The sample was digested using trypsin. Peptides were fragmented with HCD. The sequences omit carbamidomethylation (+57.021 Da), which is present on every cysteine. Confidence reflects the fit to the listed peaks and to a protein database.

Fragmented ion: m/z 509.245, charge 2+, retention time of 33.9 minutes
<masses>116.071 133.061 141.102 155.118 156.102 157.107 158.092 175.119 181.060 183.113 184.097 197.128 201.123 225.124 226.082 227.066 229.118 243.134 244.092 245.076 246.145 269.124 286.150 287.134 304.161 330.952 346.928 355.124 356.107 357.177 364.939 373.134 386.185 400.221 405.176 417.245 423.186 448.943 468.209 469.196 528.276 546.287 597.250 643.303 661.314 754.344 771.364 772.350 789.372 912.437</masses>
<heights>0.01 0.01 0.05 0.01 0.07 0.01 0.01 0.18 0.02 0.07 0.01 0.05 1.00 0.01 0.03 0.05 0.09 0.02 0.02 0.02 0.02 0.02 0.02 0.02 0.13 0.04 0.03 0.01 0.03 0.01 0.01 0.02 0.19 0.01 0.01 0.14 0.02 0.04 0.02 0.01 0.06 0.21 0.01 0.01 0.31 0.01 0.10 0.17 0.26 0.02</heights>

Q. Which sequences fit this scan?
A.
#1 DIQDQ[Deamidated]LER, probability 0.99

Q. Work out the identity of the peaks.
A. a2+ (201.12), y5+ (661.31), y6+ (789.37), y4+ (546.29), y6-H2O++ (386.19), y1+ (175.12), y6-NH3+ (772.35), y3+ (417.25), y2+ (304.16), y6-H2O+ (771.36), b2+ (229.12), y4-H2O+ (528.28), int. QD (244.09), y2-H2O+ (286.15), int. QDQ[Deamidated] (373.13), int. DQ[Deamidated] (245.08), int. Q[Deamidated]L (243.13), y2-NH3+ (287.13), y5-H2O+ (643.30), y1-NH3+ (158.09), y1-H2O+ (157.11), b3+ (357.18), y3-NH3+ (400.22)

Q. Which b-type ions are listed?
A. b2 and b3.

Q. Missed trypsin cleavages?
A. Missed sites: 0.